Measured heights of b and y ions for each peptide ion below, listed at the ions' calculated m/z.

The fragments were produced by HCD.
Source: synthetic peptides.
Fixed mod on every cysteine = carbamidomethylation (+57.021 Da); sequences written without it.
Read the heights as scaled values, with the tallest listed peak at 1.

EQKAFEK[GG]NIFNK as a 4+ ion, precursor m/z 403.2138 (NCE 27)
147.1128 = 0.18 (y1)
204.6157 = 0.04 (y3^2)
258.1085 = 0.02 (b2)
261.1557 = 0.46 (y2)
386.2034 = 0.02 (b3)
408.2242 = 1.00 (y3)
457.2405 = 0.02 (b4)
488.2484 = 0.02 (b7^2)
494.2684 = 0.01 (y11^3)
503.7694 = 0.01 (y7^2)
521.3082 = 0.15 (y4)
577.3036 = 0.03 (y8^2)
604.3090 = 0.02 (b5)
635.3511 = 0.12 (y5)
732.3675 = 0.08 (b11^2)

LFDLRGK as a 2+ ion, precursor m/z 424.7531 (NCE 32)
204.1343 = 0.02 (y2)
237.1634 = 0.02 (y4^2)
261.1598 = 0.06 (b2)
294.6768 = 0.01 (y5^2)
360.2354 = 0.04 (y3)
368.2110 = 0.14 (y6^2)
376.1867 = 0.03 (b3)
473.3195 = 0.76 (y4)
588.3464 = 1.00 (y5)
735.4148 = 0.59 (y6)

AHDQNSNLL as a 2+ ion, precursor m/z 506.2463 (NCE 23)
132.1019 = 0.25 (y1)
209.1033 = 0.04 (b2)
245.1860 = 0.23 (y2)
283.6195 = 0.02 (b5^2)
324.1302 = 0.02 (b3)
327.1355 = 0.07 (b6^2)
359.2289 = 0.02 (y3)
384.1570 = 0.34 (b7^2)
440.6990 = 0.74 (b8^2)
452.1888 = 0.05 (b4)
566.2318 = 0.14 (b5)
653.2638 = 0.11 (b6)
767.3067 = 1.00 (b7)
880.3907 = 0.41 (b8)

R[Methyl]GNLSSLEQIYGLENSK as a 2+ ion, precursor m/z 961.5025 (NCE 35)
147.1128 = 0.26 (y1)
234.1448 = 0.58 (y2)
348.1878 = 0.63 (y3)
436.2352 = 0.23 (b8^2)
477.2303 = 0.41 (y4)
500.2645 = 0.26 (b9^2)
542.3045 = 0.14 (b5)
556.8066 = 0.15 (b10^2)
590.3144 = 0.14 (y5)
629.3365 = 0.28 (b6)
647.3359 = 0.48 (y6)
666.8489 = 0.05 (b12^2)
742.4206 = 0.42 (b7)
810.3992 = 0.35 (y7)
871.4632 = 0.67 (b8)
923.4833 = 0.04 (y8)
999.5218 = 1.00 (b9)
1112.6058 = 0.63 (b10)
1275.6692 = 0.35 (b11)
1332.6907 = 0.41 (b12)
1445.7747 = 0.15 (b13)
1574.8173 = 0.21 (b14)
1688.8602 = 0.05 (b15)

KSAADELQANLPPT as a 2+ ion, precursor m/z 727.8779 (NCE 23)
217.1183 = 0.06 (y2)
314.1711 = 1.00 (y3)
427.2551 = 0.03 (y4)
514.7540 = 0.03 (b10^2)
571.2960 = 0.05 (b11^2)
619.8224 = 0.05 (b12^2)
715.3621 = 0.02 (b7)
843.4207 = 0.02 (b8)
914.4578 = 0.02 (b9)
1028.5007 = 0.05 (b10)
1141.5848 = 0.52 (b11)

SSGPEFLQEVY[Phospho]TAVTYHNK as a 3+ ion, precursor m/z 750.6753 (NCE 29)
147.1128 = 0.08 (y1)
175.0713 = 0.26 (b2)
261.1557 = 0.34 (y2)
331.6665 = 0.07 (y5^2)
381.2007 = 0.08 (y6^2)
398.2146 = 0.31 (y3)
458.1881 = 0.08 (b5)
467.2431 = 0.06 (y8^2)
561.2780 = 0.33 (y4)
588.7579 = 0.09 (y9^2)
605.2566 = 0.20 (b6)
638.2921 = 0.29 (y10^2)
662.3256 = 1.00 (y5)
702.8134 = 0.24 (y11^2)
718.3406 = 0.10 (b7)
761.3940 = 0.63 (y6)
766.8427 = 0.09 (y12^2)
823.3847 = 0.59 (y13^2)
832.4312 = 0.30 (y7)
896.9189 = 0.53 (y14^2)
933.4789 = 0.40 (y8)
961.4402 = 0.22 (y15^2)
975.4418 = 0.09 (b9)
995.4351 = 0.10 (b17^2)
1009.9666 = 0.36 (y16^2)
1038.4773 = 0.33 (y17^2)
1074.5103 = 0.18 (b10)
1176.5085 = 0.56 (y9)
1275.5769 = 0.09 (y10)
1404.6195 = 0.12 (y11)

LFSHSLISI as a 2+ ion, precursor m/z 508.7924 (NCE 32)
110.0706 = 0.16 (immonium H)
132.1019 = 0.56 (y1)
219.1339 = 1.00 (y2)
261.1598 = 0.04 (b2)
343.1870 = 0.02 (b6^2)
443.2451 = 0.05 (b8^2)
485.2507 = 0.10 (b4)
572.2827 = 0.38 (b5)
685.3668 = 0.62 (b6)
756.4250 = 0.04 (y7)
798.4509 = 0.29 (b7)
885.4828 = 0.12 (b8)

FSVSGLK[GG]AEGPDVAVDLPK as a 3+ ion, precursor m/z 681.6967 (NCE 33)
147.1128 = 0.11 (y1)
235.1077 = 0.60 (b2)
244.1656 = 1.00 (y2)
357.2496 = 0.26 (y3)
371.2289 = 0.03 (y7^2)
421.2082 = 0.05 (b4)
472.2766 = 0.35 (y4)
477.2687 = 0.18 (y9^2)
505.7795 = 0.06 (y10^2)
571.3450 = 0.39 (y5)
591.3137 = 0.03 (b6)
642.3821 = 0.68 (y6)
701.3541 = 0.04 (b13^2)
726.8883 = 0.32 (y13^2)
741.4505 = 0.28 (y7)
811.9410 = 0.06 (y15^2)
833.4516 = 0.05 (b7)
855.4570 = 0.13 (y16^2)
856.4775 = 0.34 (y8)
904.4887 = 0.03 (b8)
904.9913 = 0.04 (y17^2)
948.9887 = 0.03 (b18^2)
953.5302 = 0.46 (y9)
1010.5517 = 0.91 (y10)
1033.5312 = 0.06 (b9)
1090.5527 = 0.06 (b10)
1139.5942 = 0.56 (y11)
1210.6313 = 0.80 (y12)
1452.7693 = 0.06 (y13)

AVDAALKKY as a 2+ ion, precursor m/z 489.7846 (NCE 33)
171.1128 = 0.59 (b2)
182.0812 = 0.28 (y1)
286.1397 = 0.40 (b3)
310.1761 = 0.37 (y2)
311.6998 = 0.04 (y5^2)
347.2183 = 0.09 (y6^2)
357.1768 = 0.11 (b4)
404.7318 = 0.24 (y7^2)
428.2140 = 0.06 (b5)
438.2711 = 0.29 (y3)
454.2660 = 0.17 (y8^2)
541.2980 = 0.02 (b6)
551.3552 = 0.19 (y4)
622.3923 = 0.26 (y5)
693.4294 = 0.28 (y6)
797.4880 = 0.03 (b8)
808.4564 = 1.00 (y7)
907.5247 = 0.03 (y8)

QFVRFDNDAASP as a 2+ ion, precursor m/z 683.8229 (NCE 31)
116.0706 = 1.00 (y1)
203.1026 = 0.58 (y2)
276.1343 = 0.04 (b2)
511.7382 = 0.25 (b8^2)
531.3038 = 0.03 (b4)
547.2567 = 0.13 (b9^2)
582.7753 = 0.03 (b10^2)
793.3992 = 0.07 (b6)
907.4421 = 0.03 (b7)
1022.4690 = 0.27 (b8)
1093.5061 = 0.22 (b9)
1164.5432 = 0.32 (b10)
1251.5753 = 0.41 (b11)

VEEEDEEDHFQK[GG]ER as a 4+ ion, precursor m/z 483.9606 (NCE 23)
175.1190 = 0.04 (y1)
229.1183 = 0.65 (b2)
273.6534 = 0.03 (y3^2)
304.1616 = 0.08 (y2)
358.1609 = 0.13 (b3)
401.5231 = 0.05 (y8^3)
411.2169 = 0.03 (y5^2)
444.5374 = 0.04 (y9^3)
482.8797 = 0.12 (y10^3)
487.2035 = 0.17 (b4)
525.8939 = 0.04 (y11^3)
537.2598 = 0.57 (y7^2)
543.8936 = 0.10 (b12^3)
546.2994 = 0.13 (y3)
568.9080 = 0.18 (y12^3)
601.7811 = 1.00 (y8^2)
611.9222 = 0.19 (y13^3)
666.3024 = 0.41 (y9^2)
723.8159 = 0.52 (y10^2)
731.2730 = 0.10 (b6)
788.3372 = 0.22 (y11^2)

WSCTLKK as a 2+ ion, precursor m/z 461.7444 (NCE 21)
147.1128 = 0.30 (y1)
274.1186 = 0.28 (b2)
275.2078 = 0.06 (y2)
325.1887 = 0.05 (y5^2)
368.7047 = 0.07 (y6^2)
388.2918 = 0.02 (y3)
434.1493 = 0.04 (b3)
489.3395 = 0.11 (y4)
535.1970 = 0.03 (b4)
648.2810 = 0.11 (b5)
649.3702 = 0.71 (y5)
736.4022 = 1.00 (y6)
776.3760 = 0.08 (b6)

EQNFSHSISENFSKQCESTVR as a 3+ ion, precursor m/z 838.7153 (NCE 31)
175.1190 = 0.30 (y1)
258.1085 = 0.23 (b2)
274.1874 = 0.06 (y2)
372.1514 = 0.13 (b3)
375.2350 = 0.07 (y3)
462.2671 = 0.32 (y4)
504.2506 = 0.13 (y8^2)
547.7666 = 0.19 (y9^2)
591.3097 = 0.17 (y5)
621.3008 = 0.08 (y10^2)
678.3223 = 0.19 (y11^2)
742.8436 = 0.03 (y12^2)
743.3107 = 0.08 (b6)
751.3403 = 0.72 (y6)
786.3596 = 0.23 (y13^2)
830.3428 = 0.11 (b7)
842.9016 = 0.09 (y14^2)
879.3989 = 1.00 (y7)
886.4176 = 0.35 (y15^2)
943.4268 = 0.08 (b8)
954.9471 = 0.35 (y16^2)
998.4631 = 0.34 (y17^2)
1007.4938 = 0.34 (y8)
1030.4589 = 0.06 (b9)
1071.9973 = 0.10 (y18^2)
1094.5259 = 0.46 (y9)
1120.9792 = 0.07 (b19^2)
1129.0188 = 0.19 (y19^2)
1159.5015 = 0.06 (b10)
1241.5942 = 0.14 (y10)
1273.5443 = 0.10 (b11)
1355.6372 = 0.09 (y11)
1420.6128 = 0.07 (b12)
1484.6798 = 0.06 (y12)
1571.7118 = 0.18 (y13)
1684.7959 = 0.05 (y14)
1771.8279 = 0.05 (y15)